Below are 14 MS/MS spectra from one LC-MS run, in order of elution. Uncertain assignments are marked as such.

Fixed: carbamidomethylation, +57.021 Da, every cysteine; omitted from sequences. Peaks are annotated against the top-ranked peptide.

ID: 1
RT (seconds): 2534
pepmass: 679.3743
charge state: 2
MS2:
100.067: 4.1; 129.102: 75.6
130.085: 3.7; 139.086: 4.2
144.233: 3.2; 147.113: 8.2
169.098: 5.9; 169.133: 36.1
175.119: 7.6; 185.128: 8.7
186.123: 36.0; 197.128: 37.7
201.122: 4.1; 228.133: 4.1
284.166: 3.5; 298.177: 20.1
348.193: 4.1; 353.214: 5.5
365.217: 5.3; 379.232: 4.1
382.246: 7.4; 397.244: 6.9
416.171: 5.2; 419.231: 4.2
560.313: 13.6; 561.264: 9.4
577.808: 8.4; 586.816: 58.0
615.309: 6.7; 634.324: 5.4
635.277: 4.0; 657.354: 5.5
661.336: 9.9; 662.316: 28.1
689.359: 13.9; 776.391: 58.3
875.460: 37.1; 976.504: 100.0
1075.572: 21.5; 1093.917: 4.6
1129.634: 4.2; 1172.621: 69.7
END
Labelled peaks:
| m/z | ion |
|---|---|
| 169.098 | b2-NH3 |
| 169.133 | PV-CO internal |
| 175.119 | y1 |
| 186.123 | b2 |
| 197.128 | PV internal |
| 201.122 | VT internal |
| 228.133 | IN internal |
| 298.177 | PVT internal |
| 365.217 | b4-NH3 |
| 382.246 | b4 |
| 397.244 | PVTV internal |
| 419.231 | b9-H2O^2+ |
| 560.313 | y5 |
| 577.808 | y11-H2O^2+ |
| 586.816 | y11^2+ |
| 689.359 | y6 |
| 776.391 | y7 |
| 875.460 | y8 |
| 976.504 | y9 |
| 1075.572 | y10 |
| 1172.621 | y11 |
ID: GKPVTVSEGINTR
How sure: confident
Alternative assignments: none found
Modifications: none
Precursor mass error: -1.5 ppm
Order not shown by the fragments: G1-K2, G9-T12

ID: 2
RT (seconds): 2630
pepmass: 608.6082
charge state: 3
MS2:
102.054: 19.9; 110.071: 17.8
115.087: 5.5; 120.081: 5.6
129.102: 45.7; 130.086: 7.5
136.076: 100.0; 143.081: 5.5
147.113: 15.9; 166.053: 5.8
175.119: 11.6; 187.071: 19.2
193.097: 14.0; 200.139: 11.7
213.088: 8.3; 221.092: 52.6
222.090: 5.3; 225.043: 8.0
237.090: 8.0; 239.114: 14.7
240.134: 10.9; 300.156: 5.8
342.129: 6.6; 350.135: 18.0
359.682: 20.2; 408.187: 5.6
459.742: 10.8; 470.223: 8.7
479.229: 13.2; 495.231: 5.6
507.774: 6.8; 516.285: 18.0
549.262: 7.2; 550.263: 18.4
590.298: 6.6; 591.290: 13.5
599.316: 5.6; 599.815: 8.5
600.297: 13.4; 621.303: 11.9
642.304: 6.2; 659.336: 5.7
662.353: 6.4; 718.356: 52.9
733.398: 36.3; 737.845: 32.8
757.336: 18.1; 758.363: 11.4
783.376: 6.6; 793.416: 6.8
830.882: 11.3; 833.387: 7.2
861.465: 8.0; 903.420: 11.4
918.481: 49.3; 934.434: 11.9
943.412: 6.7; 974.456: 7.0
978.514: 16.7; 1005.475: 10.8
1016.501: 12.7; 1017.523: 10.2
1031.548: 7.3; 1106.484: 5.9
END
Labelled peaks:
| m/z | ion |
|---|---|
| 102.054 | Imm-E |
| 115.087 | AA-CO internal |
| 129.102 | y1-H2O |
| 130.086 | y1-NH3 |
| 136.076 | Imm-Y |
| 143.081 | AA internal |
| 147.113 | y1 |
| 187.071 | GE internal |
| 193.097 | a2 |
| 200.139 | KA internal |
| 213.088 | PD internal |
| 221.092 | b2 |
| 240.134 | PAA internal |
| 342.129 | EPD internal |
| 350.135 | b3 |
| 359.682 | y7^2+ |
| 408.187 | y3 |
| 470.223 | PDEK internal |
| 479.229 | y4 |
| 550.263 | y5 |
| 621.303 | y6 |
| 718.356 | y7 |
| 737.845 | y14^2+ |
| 830.882 | y16^2+ |
| 833.387 | y8 |
| 934.434 | y9 |
| 1005.475 | y10 |
| 1106.484 | b10 |
ID: YGEPDEKATDPAAACTK
How sure: confident
Alternative assignments: none found
Modifications: only the fixed ones
Precursor mass error: -0.9 ppm
Order not shown by the fragments: P4-K7, C15-T16

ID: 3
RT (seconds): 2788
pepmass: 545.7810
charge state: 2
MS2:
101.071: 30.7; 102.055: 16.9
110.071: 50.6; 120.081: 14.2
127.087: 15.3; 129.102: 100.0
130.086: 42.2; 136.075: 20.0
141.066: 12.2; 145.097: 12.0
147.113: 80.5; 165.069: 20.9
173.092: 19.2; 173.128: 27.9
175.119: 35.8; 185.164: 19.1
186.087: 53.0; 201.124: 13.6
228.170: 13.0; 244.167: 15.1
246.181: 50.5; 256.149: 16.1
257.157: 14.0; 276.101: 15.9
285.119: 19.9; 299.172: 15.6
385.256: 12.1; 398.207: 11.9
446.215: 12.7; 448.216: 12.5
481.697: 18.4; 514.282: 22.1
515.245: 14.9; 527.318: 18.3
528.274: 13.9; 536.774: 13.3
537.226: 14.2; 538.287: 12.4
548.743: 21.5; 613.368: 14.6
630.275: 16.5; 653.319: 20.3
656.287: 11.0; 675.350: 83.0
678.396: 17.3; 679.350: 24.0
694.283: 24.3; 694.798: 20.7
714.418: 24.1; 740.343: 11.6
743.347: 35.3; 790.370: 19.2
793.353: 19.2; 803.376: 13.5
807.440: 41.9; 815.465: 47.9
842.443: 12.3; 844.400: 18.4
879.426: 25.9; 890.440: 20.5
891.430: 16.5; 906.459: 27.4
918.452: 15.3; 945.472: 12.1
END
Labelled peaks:
| m/z | ion |
|---|---|
| 101.071 | Imm-Q |
| 102.055 | Imm-E |
| 175.119 | y1 |
| 276.101 | b2 |
| 385.256 | y3 |
| 536.774 | p-H2O^2+ |
| 613.368 | y5 |
| 714.418 | y6 |
| 815.465 | y7 |
ID: M(ox)QTTVEPIR
How sure: probable
Alternative assignments: none found
Modifications: oxidation on M1
Precursor mass error: -1.3 ppm
Order not shown by the fragments: M1-Q2, V5-E6, P7-I8
Probable second peptide in the scan: M(ox)RPNIDTHDYEVK, charge 3, m/z 545.26; its peaks: y1 147.113, y2 246.181, y4 538.287, y5 653.319, y6 790.370, b7 844.400

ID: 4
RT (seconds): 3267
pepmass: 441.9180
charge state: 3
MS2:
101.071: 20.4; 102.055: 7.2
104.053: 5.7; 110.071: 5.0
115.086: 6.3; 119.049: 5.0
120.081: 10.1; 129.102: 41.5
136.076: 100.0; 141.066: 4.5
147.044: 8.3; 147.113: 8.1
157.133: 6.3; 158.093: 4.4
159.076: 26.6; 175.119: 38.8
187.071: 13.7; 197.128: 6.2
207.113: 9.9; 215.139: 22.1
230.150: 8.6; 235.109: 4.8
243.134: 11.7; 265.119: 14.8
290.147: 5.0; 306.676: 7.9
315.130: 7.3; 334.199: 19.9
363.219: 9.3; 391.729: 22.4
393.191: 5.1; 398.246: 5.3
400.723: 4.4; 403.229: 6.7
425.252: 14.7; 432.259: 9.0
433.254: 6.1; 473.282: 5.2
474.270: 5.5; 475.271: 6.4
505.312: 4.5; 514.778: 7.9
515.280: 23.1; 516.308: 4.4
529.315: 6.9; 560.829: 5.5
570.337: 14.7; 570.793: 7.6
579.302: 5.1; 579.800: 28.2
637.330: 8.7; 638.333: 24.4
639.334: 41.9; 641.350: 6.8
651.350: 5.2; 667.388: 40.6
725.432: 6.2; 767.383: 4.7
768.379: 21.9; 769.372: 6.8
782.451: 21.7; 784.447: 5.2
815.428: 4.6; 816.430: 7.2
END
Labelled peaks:
| m/z | ion |
|---|---|
| 101.071 | Imm-Q |
| 158.093 | y1-NH3 |
| 159.076 | a2 |
| 175.119 | y1 |
| 187.071 | b2 |
| 315.130 | b3 |
| 334.199 | y7^2+ |
| 398.246 | y8^2+ |
| 473.282 | y5 |
| 505.312 | y10^2+ |
| 560.829 | y11-NH3^2+ |
| 570.337 | y6 |
| 667.388 | y7 |
ID: DAQLTKPPGALGR
How sure: confident
Alternative assignments: none found
Modifications: none
Precursor mass error: +1.1 ppm
Order not shown by the fragments: D1-A2, L4-T5, G9-G12

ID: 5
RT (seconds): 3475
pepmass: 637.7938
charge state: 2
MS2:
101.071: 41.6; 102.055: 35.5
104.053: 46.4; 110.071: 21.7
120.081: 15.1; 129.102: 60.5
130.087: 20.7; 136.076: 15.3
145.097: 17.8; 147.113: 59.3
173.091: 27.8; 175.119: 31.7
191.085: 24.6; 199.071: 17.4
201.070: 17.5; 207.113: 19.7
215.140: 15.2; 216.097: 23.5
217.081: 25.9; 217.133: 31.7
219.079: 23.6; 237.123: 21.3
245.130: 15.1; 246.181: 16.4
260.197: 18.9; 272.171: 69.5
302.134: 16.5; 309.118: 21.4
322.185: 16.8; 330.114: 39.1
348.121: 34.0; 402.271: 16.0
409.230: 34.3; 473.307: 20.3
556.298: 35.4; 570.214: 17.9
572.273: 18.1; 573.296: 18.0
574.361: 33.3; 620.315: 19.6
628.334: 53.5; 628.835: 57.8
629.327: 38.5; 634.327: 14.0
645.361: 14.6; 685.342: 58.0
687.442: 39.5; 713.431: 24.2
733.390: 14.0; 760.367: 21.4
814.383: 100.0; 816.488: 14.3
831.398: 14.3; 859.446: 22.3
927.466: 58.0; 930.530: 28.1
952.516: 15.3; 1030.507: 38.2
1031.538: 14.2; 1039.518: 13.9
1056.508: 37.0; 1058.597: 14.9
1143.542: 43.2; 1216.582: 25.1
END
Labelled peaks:
| m/z | ion |
|---|---|
| 102.055 | Imm-E |
| 104.053 | Imm-M |
| 110.071 | Imm-H |
| 120.081 | Imm-F |
| 175.119 | y1 |
| 191.085 | a2 |
| 201.070 | b2-H2O |
| 219.079 | b2 |
| 272.171 | y2 |
| 330.114 | b3-H2O |
| 348.121 | b3 |
| 409.230 | y3 |
| 556.298 | y4 |
| 572.273 | y9^2+ |
| 685.342 | y5 |
| 814.383 | y6 |
| 927.466 | y7 |
| 1056.508 | y8 |
| 1143.542 | y9 |
ID: MSELEEFHPR
How sure: confident
Alternative assignments: none found
Modifications: none
Precursor mass error: -2.4 ppm
Order not shown by the fragments: none
Probable second peptide in the scan: QSQNELTAAALK, charge 2, m/z 637.34; its peaks: y1 147.113, b2 216.097, y2 260.197, y4 402.271, y5 473.307, y7 687.442, y9 930.530

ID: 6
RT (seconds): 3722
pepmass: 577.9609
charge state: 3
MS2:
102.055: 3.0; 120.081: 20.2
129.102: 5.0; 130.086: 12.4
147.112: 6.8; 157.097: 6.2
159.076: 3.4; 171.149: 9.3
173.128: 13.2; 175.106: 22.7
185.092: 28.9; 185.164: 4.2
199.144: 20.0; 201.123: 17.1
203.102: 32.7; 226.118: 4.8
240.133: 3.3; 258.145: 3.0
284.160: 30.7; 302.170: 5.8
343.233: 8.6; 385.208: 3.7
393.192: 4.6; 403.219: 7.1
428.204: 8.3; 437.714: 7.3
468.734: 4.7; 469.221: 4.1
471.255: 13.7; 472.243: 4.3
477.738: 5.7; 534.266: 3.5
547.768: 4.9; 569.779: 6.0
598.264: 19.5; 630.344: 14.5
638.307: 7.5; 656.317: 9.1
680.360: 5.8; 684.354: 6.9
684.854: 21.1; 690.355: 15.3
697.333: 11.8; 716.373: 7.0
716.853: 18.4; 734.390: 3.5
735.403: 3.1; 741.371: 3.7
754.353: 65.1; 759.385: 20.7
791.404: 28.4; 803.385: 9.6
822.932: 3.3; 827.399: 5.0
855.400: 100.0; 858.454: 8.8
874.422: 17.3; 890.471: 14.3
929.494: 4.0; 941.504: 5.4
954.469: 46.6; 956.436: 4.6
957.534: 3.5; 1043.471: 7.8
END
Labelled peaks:
| m/z | ion |
|---|---|
| 102.055 | Imm-E |
| 120.081 | Imm-F |
| 129.102 | y1-H2O |
| 130.086 | y1-NH3 |
| 147.112 | y1 |
| 343.233 | y3 |
| 393.192 | b7-H2O^2+ |
| 437.714 | b8^2+ |
| 630.344 | y6 |
| 638.307 | b6-H2O |
| 656.317 | b6 |
| 741.371 | y7-H2O |
| 759.385 | y7 |
| 803.385 | b7 |
| 858.454 | y8 |
| 874.422 | b8 |
| 929.494 | y9 |
ID: M(ox)RPAPSFAVEGETPVK
How sure: probable
Alternative assignments: none found
Modifications: oxidation on M1
Precursor mass error: -3.0 ppm
Source protein: Phenylalanine--tRNA ligase beta subunit (pheT, Q1MMP2)
Residues: 189-204
Species: Rhizobium johnstonii
Order not shown by the fragments: M1-S6, G11-T13, P14-V15

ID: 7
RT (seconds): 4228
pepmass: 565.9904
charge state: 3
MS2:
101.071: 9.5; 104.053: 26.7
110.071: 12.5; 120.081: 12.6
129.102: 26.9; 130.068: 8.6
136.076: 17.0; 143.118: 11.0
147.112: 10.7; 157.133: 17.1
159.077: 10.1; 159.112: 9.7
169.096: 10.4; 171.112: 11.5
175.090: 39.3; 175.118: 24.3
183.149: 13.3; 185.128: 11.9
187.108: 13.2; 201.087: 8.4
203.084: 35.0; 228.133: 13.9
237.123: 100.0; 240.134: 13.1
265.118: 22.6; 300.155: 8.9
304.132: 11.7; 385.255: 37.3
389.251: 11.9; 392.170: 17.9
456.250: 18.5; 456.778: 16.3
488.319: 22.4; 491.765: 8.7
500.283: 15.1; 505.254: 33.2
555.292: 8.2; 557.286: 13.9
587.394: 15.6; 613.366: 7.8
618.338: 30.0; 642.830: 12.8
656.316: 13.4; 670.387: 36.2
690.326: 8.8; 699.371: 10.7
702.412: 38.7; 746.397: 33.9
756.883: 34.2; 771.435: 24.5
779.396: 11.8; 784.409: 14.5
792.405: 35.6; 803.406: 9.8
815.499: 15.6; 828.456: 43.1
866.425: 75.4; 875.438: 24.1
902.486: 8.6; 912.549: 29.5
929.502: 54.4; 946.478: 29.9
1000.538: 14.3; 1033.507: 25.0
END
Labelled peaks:
| m/z | ion |
|---|---|
| 110.071 | Imm-H |
| 136.076 | Imm-Y |
| 143.118 | a2 |
| 171.112 | b2 |
| 175.118 | y1 |
| 389.251 | y3 |
| 456.778 | y8^2+ |
| 488.319 | y4 |
| 555.292 | b10^2+ |
| 587.394 | y5 |
| 656.316 | b6 |
| 702.412 | y6 |
| 784.409 | b7 |
| 815.499 | y7 |
| 912.549 | y8 |
ID: LGAHNYKPLDVVLTR
How sure: confident
Alternative assignments: none found
Modifications: none
Precursor mass error: +1.5 ppm
Order not shown by the fragments: L1-G2, A3-Y6, L13-T14
Probable second peptide in the scan: VSAEQILCGR, charge 2, m/z 566.79; its peaks: b2 187.108, y3 392.170, y4 505.254, y5 618.338, y6 746.397, y7 875.438, y8 946.478, y9 1033.507

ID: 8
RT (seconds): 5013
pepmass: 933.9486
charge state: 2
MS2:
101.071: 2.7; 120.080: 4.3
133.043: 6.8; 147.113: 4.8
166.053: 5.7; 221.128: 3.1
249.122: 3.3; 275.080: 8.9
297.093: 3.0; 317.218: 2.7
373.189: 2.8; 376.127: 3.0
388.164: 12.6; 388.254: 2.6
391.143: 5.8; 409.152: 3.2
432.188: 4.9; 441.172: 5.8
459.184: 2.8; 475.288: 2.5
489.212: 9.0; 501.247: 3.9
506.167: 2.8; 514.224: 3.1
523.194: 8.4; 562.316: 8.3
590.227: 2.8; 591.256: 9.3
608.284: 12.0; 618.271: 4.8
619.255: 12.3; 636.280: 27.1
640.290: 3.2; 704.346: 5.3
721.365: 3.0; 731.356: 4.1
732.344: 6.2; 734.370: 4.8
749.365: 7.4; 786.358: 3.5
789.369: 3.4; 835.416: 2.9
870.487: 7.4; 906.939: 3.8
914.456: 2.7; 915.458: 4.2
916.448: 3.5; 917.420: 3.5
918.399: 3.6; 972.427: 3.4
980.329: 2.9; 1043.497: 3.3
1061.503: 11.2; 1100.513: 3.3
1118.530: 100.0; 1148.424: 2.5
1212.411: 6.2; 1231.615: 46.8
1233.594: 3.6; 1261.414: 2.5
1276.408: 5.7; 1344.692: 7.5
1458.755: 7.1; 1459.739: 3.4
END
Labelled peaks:
| m/z | ion |
|---|---|
| 120.080 | Imm-F |
| 133.043 | Imm-C(cam) |
| 147.113 | y1 |
| 221.128 | a2 |
| 249.122 | b2 |
| 275.080 | CN internal |
| 317.218 | y3 |
| 376.127 | TCN internal |
| 388.164 | CNL internal |
| 388.254 | y4 |
| 391.143 | b3-H2O |
| 409.152 | b3 |
| 475.288 | y5 |
| 489.212 | TCNL internal |
| 501.247 | CNLI internal |
| 506.167 | b4-NH3 |
| 523.194 | b4 |
| 562.316 | y6 |
| 608.284 | a5 |
| 618.271 | b5-H2O |
| 619.255 | b5-NH3 |
| 636.280 | b5 |
| 721.365 | y15-NH3^2+ |
| 731.356 | b6-H2O |
| 732.344 | b6-NH3 |
| 734.370 | y8 |
| 749.365 | b6 |
| 789.369 | b7-NH3 |
| 835.416 | y9 |
| 914.456 | y10-H2O |
| 917.420 | b8-H2O |
| 918.399 | b8-NH3 |
| 1043.497 | y11-H2O |
| 1061.503 | y11 |
| 1100.513 | y12-H2O |
| 1118.530 | y12 |
| 1231.615 | y13 |
| 1344.692 | y14 |
| 1458.755 | y15 |
ID: FTCNLIGEPTGDSSAGIK
How sure: confident
Alternative assignments: none found
Modifications: only the fixed ones
Precursor mass error: -0.2 ppm
Order not shown by the fragments: F1-T2, E8-P9, G11-D12, G16-I17

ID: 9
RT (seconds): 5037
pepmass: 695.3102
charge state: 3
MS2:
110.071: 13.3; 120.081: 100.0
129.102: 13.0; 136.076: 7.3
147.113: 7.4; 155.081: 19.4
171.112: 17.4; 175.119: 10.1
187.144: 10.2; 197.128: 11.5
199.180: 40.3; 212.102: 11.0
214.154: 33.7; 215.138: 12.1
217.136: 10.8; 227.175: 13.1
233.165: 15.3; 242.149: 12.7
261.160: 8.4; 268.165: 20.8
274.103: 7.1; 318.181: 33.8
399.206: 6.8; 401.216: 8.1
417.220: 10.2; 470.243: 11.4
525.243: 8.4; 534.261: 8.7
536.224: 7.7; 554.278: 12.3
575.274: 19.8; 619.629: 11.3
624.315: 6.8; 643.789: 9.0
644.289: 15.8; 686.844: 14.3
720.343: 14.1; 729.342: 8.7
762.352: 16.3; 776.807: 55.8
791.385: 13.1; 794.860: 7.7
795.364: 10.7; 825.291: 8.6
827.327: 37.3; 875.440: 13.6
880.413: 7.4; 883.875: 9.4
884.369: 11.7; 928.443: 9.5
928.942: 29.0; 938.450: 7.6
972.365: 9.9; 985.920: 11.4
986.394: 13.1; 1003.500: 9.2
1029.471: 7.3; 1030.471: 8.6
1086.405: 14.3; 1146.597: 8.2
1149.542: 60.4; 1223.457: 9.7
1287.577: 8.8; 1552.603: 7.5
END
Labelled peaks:
| m/z | ion |
|---|---|
| 110.071 | Imm-H |
| 120.081 | Imm-F |
| 171.112 | b2 |
| 175.119 | y1 |
| 318.181 | b3 |
| 536.224 | y4 |
| 776.807 | y12^2+ |
| 825.291 | y6 |
| 827.327 | y13^2+ |
| 883.875 | y14^2+ |
| 972.365 | y7 |
| 985.920 | y16^2+ |
| 1086.405 | y8 |
| 1223.457 | y9 |
| 1552.603 | y12 |
ID: LGFITPMTHNFCESCNR
How sure: confident
Alternative assignments: none found
Modifications: only the fixed ones
Precursor mass error: +0.7 ppm
Order not shown by the fragments: P6-T8, C12-E13, S14-N16

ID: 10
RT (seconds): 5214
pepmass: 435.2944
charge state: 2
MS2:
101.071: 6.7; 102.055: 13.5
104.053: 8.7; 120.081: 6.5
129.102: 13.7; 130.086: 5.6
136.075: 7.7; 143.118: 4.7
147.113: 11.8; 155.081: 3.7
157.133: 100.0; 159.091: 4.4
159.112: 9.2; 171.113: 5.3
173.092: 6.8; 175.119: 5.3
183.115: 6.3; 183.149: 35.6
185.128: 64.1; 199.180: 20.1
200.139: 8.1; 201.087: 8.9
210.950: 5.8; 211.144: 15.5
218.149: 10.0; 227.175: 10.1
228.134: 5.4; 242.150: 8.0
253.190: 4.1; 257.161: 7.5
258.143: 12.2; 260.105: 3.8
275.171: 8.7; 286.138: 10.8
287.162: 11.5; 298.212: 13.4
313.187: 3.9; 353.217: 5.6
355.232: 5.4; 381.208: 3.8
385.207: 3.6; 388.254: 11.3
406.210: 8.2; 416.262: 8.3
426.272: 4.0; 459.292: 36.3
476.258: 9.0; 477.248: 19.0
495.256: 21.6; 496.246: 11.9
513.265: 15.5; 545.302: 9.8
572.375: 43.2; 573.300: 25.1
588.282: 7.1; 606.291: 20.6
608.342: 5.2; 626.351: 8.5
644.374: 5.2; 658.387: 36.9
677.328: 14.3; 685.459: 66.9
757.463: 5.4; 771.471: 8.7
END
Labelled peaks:
| m/z | ion |
|---|---|
| 129.102 | y1-H2O |
| 130.086 | y1-NH3 |
| 147.113 | y1 |
| 157.133 | a2 |
| 185.128 | b2 |
| 200.139 | y2-H2O |
| 218.149 | y2 |
| 242.150 | LAG internal |
| 298.212 | b3 |
| 313.187 | AGLA internal |
| 355.232 | LLAG internal |
| 388.254 | y4 |
| 459.292 | y5 |
| 572.375 | y6 |
| 685.459 | y7 |
ID: ALLLAGLAK
How sure: confident
Alternative assignments: none found
Modifications: none
Precursor mass error: -0.4 ppm
Order not shown by the fragments: A1-L2, G6-L7
Probable second peptide in the scan: QVGLDIAEAMQK, charge 3, m/z 434.90; its peaks: b2 228.134, y2 275.171, y3 406.210, y4 477.248, b5 513.265, y5 606.291, b6 626.351, y6 677.328

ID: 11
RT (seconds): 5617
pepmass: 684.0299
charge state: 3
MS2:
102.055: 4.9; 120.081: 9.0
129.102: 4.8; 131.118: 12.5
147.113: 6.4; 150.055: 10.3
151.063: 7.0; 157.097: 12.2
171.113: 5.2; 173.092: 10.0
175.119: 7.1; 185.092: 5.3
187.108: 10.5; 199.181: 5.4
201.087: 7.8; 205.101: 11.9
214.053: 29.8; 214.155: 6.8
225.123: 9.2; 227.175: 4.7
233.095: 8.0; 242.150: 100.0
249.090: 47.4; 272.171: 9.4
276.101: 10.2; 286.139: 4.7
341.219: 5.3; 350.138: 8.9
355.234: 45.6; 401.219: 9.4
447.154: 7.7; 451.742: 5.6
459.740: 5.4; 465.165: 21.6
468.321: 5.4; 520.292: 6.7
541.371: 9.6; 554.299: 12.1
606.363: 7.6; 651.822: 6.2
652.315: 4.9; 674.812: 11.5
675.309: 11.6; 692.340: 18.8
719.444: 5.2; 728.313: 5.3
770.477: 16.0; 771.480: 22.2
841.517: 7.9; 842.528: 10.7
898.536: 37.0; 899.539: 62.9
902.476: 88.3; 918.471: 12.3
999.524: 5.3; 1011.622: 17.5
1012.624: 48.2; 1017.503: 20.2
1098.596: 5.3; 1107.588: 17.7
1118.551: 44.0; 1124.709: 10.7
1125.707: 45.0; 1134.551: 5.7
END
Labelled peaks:
| m/z | ion |
|---|---|
| 102.055 | Imm-E |
| 175.119 | y1 |
| 276.101 | b3 |
| 554.299 | y10^2+ |
| 1107.588 | y10 |
ID: GAM(ox)VQEVVIPDNIAHVVSR
How sure: possible
Alternative assignments: none found
Probable second peptide in the scan: IQILGAGATPVVVK, charge 2, m/z 683.43; its peaks: y1 147.113, b2 242.150, b3 355.234, b4 468.321, y5 541.371, y8 770.477, y9 841.517, y10 898.536, y11 1011.622, y12 1124.709

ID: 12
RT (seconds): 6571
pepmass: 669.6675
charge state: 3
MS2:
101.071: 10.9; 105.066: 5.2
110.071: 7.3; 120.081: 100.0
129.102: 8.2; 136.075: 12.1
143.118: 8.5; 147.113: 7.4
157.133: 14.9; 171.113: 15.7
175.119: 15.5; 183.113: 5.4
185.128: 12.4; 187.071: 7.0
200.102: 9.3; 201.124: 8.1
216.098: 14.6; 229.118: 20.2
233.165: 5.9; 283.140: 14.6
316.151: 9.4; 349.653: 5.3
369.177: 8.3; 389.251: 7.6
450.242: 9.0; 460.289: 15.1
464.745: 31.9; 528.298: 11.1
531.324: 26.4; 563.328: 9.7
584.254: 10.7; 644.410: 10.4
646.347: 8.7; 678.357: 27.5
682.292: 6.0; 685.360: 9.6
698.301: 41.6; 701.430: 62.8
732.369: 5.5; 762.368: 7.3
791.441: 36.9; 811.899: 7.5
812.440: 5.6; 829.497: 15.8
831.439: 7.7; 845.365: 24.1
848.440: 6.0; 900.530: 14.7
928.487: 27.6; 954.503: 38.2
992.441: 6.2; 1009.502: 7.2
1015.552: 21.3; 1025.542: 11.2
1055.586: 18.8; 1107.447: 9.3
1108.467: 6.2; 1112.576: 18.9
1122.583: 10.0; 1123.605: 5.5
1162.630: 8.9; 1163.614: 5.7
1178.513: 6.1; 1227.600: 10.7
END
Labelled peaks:
| m/z | ion |
|---|---|
| 101.071 | Imm-Q |
| 110.071 | Imm-H |
| 120.081 | Imm-F |
| 143.118 | GL-CO internal |
| 157.133 | LA-CO internal |
| 171.113 | GL internal |
| 175.119 | y1 |
| 185.128 | LA internal |
| 187.071 | DA internal |
| 200.102 | AQ internal |
| 349.653 | b6^2+ |
| 389.251 | y3 |
| 460.289 | y4 |
| 531.324 | y5 |
| 584.254 | b5 |
| 644.410 | y6 |
| 646.347 | y12-H2O^2+ |
| 682.292 | b12^2+ |
| 698.301 | b6 |
| 701.430 | y7 |
| 829.497 | y8 |
| 845.365 | b7 |
| 900.530 | y9 |
| 992.441 | b8 |
| 1015.552 | y10 |
| 1107.447 | b9 |
| 1162.630 | y11 |
| 1178.513 | b10 |
ID: HFNANNFFDAQGLAALTR
How sure: confident
Alternative assignments: none found
Modifications: none
Precursor mass error: +2.4 ppm
Order not shown by the fragments: H1-N5, L16-T17

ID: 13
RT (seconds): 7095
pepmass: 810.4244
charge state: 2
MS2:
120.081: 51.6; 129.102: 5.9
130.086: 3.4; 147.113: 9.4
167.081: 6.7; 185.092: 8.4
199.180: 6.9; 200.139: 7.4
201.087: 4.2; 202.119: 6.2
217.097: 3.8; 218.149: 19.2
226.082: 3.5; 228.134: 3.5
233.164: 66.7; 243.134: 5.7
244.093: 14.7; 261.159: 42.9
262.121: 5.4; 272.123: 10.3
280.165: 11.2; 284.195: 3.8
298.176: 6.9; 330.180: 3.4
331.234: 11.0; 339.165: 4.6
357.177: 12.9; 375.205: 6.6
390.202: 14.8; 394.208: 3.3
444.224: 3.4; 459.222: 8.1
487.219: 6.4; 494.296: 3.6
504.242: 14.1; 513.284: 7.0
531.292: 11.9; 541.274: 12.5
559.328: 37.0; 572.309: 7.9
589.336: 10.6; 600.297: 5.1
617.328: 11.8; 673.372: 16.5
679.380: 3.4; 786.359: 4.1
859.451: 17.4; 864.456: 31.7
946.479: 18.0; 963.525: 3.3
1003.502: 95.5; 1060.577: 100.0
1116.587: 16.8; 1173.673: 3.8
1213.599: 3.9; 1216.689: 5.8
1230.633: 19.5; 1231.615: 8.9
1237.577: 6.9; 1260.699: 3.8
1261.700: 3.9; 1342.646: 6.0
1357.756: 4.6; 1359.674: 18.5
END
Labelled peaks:
| m/z | ion |
|---|---|
| 120.081 | Imm-F |
| 129.102 | y1-H2O |
| 130.086 | y1-NH3 |
| 147.113 | y1 |
| 200.139 | y2-H2O |
| 218.149 | y2 |
| 226.082 | EN-H2O internal |
| 228.134 | NL internal |
| 233.164 | a2 |
| 243.134 | LE internal |
| 244.093 | EN internal |
| 261.159 | b2 |
| 331.234 | y3 |
| 339.165 | LEN-H2O internal |
| 357.177 | LEN internal |
| 390.202 | b3 |
| 444.224 | LGSW internal |
| 487.219 | b4-NH3 |
| 504.242 | b4 |
| 559.328 | y5 |
| 589.336 | a5 |
| 600.297 | b5-NH3 |
| 617.328 | b5 |
| 673.372 | y6 |
| 859.451 | y7 |
| 946.479 | y8 |
| 1003.502 | y9 |
| 1116.587 | y10 |
| 1213.599 | y11-NH3 |
| 1230.633 | y11 |
| 1342.646 | y12-NH3 |
| 1359.674 | y12 |
ID: FLENLGSWNPMLAK
How sure: probable
Alternative assignments: none found
Modifications: none
Precursor mass error: +10.2 ppm
Order not shown by the fragments: F1-L2, P10-M11
Probable second peptide in the scan: GGFPSLPVPTSGLSFR, charge 2, m/z 809.93; its peaks: b3 262.121, y8 864.456, y9 963.525, y10 1060.577, y12 1260.699, y13 1357.756

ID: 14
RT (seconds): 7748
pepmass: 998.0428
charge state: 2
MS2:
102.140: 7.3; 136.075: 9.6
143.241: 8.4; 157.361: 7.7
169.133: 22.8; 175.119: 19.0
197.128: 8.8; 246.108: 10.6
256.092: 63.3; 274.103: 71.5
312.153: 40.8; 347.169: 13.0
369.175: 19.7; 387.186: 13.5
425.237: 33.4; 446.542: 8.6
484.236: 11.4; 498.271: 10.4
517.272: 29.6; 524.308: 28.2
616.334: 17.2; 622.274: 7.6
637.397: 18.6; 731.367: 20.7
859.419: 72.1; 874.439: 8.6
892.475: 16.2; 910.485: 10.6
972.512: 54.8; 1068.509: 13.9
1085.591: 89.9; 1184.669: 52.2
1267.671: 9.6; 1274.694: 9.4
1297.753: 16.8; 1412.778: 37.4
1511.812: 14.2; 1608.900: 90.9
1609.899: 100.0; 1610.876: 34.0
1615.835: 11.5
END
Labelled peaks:
| m/z | ion |
|---|---|
| 169.133 | PV-CO internal |
| 175.119 | y1 |
| 197.128 | PV internal |
| 246.108 | a3 |
| 256.092 | b3-H2O |
| 274.103 | b3 |
| 312.153 | PVD internal |
| 347.169 | y3 |
| 369.175 | b4-H2O |
| 387.186 | b4 |
| 425.237 | LPVD internal |
| 484.236 | b5 |
| 517.272 | y5 |
| 524.308 | PVDLV internal |
| 616.334 | y6 |
| 731.367 | y7 |
| 859.419 | y8 |
| 892.475 | b9-H2O |
| 910.485 | b9 |
| 972.512 | y9 |
| 1085.591 | y10 |
| 1184.669 | y11 |
| 1297.753 | y12 |
| 1412.778 | y13 |
| 1608.900 | y15 |
| 1609.899 | y15 M+1 |
ID: DGTLPVDLVLIQDVGLGDR
How sure: confident
Alternative assignments: none found
Modifications: none
Precursor mass error: +1.3 ppm
Order not shown by the fragments: D1-T3, G15-L16, G17-D18

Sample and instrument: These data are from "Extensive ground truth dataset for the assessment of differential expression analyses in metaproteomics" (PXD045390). The enzyme used for digestion was trypsin. Fragmentation was carried out by HCD, with Orbitrap Exploris 480 as the instrument.